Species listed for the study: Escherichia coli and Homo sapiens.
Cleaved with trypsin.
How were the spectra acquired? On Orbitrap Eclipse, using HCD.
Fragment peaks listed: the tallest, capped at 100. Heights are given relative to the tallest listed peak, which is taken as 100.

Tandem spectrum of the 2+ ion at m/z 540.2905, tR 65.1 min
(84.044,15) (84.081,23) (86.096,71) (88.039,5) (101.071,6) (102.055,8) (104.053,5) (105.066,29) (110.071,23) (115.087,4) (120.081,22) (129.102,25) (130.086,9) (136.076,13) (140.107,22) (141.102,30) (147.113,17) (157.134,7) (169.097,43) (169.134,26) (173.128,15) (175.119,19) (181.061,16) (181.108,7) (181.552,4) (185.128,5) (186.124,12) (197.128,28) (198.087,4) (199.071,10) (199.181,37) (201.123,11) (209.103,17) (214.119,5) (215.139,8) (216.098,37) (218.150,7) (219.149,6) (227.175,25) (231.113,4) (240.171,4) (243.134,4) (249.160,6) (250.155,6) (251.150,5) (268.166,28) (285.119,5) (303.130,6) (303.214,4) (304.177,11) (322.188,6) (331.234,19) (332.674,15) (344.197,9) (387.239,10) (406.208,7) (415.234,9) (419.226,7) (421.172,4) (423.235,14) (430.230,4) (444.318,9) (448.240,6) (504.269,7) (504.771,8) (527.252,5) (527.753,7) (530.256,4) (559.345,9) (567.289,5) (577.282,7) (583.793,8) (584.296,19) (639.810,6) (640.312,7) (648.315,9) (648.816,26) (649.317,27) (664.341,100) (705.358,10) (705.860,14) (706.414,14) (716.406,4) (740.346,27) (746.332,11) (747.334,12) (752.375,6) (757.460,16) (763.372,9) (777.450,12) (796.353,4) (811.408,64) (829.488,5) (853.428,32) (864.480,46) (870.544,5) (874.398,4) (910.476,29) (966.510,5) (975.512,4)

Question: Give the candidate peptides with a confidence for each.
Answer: SQSAFDLK[Propionyl]K
Reliability: probable, 90%

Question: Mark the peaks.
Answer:
y1: 147.113
y2: 331.234
y3: 444.318
y4: 559.345
y5: 706.414
y6: 777.450
y7: 864.480
b2: 216.098
b3: 303.130
y1-H2O: 129.102
y1-NH3: 130.086
y8-NH3: 975.512
b2-H2O: 198.087
b2-NH3: 199.071
b3-H2O: 285.119
int SAFD: 421.172
Q-NH3 immonium: 84.044
K-NH3 immonium: 84.081
L/I immonium: 86.096
D immonium: 88.039
Q immonium: 101.071
F immonium: 120.081

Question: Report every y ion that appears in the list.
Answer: y1, y2, y3, y4, y5, y6 and y7.